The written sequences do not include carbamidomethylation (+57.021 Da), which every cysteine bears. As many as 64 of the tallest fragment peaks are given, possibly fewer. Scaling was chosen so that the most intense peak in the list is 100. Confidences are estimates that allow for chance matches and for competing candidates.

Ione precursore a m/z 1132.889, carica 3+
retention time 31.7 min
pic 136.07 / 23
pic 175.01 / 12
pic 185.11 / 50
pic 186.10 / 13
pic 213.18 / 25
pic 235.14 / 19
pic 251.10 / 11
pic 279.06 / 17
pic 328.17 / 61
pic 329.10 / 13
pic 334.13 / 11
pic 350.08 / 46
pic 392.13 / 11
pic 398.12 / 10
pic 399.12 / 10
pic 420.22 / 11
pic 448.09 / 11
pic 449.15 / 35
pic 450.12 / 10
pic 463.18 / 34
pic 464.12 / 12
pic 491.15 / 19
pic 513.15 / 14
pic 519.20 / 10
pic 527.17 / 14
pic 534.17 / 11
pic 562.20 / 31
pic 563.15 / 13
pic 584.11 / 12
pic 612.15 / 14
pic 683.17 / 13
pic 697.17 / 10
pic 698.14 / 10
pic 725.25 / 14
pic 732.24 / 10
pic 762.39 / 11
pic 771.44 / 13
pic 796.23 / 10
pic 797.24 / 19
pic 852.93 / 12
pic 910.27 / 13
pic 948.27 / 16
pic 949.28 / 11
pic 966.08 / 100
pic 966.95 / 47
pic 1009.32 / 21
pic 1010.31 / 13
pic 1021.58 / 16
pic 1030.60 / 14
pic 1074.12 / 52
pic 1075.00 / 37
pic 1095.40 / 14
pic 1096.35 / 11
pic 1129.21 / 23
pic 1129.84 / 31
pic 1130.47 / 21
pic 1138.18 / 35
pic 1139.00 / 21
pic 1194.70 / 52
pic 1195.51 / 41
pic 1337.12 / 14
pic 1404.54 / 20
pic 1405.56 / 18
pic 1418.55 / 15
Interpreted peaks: y16++ (966.08); b3+ (328.17); y18++ (1074.12); y20++ (1194.70); a2+ (185.11); y19++ (1138.18); b5+ (562.20); b2+ (213.18); immonium Y (136.07); b9+ (1009.32); y12+ (1404.54); b4+ (491.15); y12+ isotope (1405.56); y8+ (948.27); y17-H2O++ (1021.58); y24++ (1418.55); b6+ (725.25); y17++ (1030.60); y9+ (1095.40); y15+++ (612.15); y23++ (1337.12); y13++ (771.44); b9+ isotope (1010.31); b8+ (910.27); b5+ isotope (563.15); y14++ (852.93); y1+ (175.01); y9+ isotope (1096.35); a5+ (534.17); y8+ isotope (949.28); y6+ (732.24); b7+ (796.23)
Top candidate: VIDYAYANVIQSEPEYHPVLFSEASWNVR (prob. 99%)
Modified residues: none; Molecular formula: C157H226N38O47; From protein: Brahma associated protein 55kD (Bap55, Q7K012); Protein positions: 107-135; Precursor neutral mass: 3395.645 Da; Residues the ladder does not order: V1-I2, P18-L20, S22-E23, A24-V28

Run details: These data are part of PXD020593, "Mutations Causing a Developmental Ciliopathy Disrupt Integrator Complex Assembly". Species in the dataset: Drosophila melanogaster and Homo sapiens. Sample details: strain: S2. Digested with trypsin. Instrument: Orbitrap Fusion. Fragments were measured at unit resolution, so match them within 0.5 m/z.